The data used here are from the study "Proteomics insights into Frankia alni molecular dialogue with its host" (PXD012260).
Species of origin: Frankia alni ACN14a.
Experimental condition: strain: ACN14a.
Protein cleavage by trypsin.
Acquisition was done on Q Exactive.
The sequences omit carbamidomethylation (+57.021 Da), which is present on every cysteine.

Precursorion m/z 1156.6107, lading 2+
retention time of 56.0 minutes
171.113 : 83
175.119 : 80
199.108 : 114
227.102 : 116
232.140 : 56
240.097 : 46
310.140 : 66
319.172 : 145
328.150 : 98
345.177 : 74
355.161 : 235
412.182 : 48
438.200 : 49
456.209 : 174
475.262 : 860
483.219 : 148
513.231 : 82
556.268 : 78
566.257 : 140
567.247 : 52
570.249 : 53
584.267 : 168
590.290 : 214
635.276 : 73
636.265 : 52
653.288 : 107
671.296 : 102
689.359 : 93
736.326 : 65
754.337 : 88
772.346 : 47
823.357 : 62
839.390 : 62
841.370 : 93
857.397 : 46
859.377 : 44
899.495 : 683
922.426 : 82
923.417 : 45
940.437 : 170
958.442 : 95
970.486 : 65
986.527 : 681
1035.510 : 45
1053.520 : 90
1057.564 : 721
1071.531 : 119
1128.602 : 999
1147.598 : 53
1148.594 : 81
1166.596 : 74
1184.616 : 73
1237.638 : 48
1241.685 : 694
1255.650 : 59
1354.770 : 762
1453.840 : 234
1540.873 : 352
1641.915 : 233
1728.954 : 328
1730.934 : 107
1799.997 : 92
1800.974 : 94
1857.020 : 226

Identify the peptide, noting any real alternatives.
TPEQGASTSVLLAASPLVDGVSGR (very strong)

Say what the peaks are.
y12+ at 1128.60, y5+ at 475.26, y14+ at 1354.77, y11+ at 1057.56, y13+ at 1241.69, y9+ at 899.50, y10+ at 986.53, y16+ at 1540.87, y18+ at 1728.95, internal PEQ at 355.16, y15+ at 1453.84, y17+ at 1641.92, y20+ at 1857.02, y6+ at 590.29, b4+ at 456.21, b10-H2O+ at 940.44, b6+ at 584.27, internal PEQGA at 483.22, y3+ at 319.17, b6-H2O+ at 566.26, b11+ at 1071.53, internal PE at 227.10, b2+ at 199.11, b7-H2O+ at 653.29, b7+ at 671.30, b3+ at 328.15, b10+ at 958.44, y7+ at 689.36, b9-H2O+ at 841.37, y19+ at 1800.00, b11-H2O+ at 1053.52, b8-H2O+ at 754.34, a2+ at 171.11, b5+ at 513.23, y1+ at 175.12, b12-H2O+ at 1166.60, b12+ at 1184.62, b3-H2O+ at 310.14, b13+ at 1255.65, y2+ at 232.14, internal PEQGAS at 570.25, precursor-H2O++ at 1147.60, b6-NH3+ at 567.25, b4-H2O+ at 438.20, b13-H2O+ at 1237.64, internal PEQG at 412.18, b8+ at 772.35, b9+ at 859.38

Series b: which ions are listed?
b2, b3, b4, b5, b6, b7, b8, b9, b10, b11, b12 and b13.

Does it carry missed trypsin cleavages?
None present.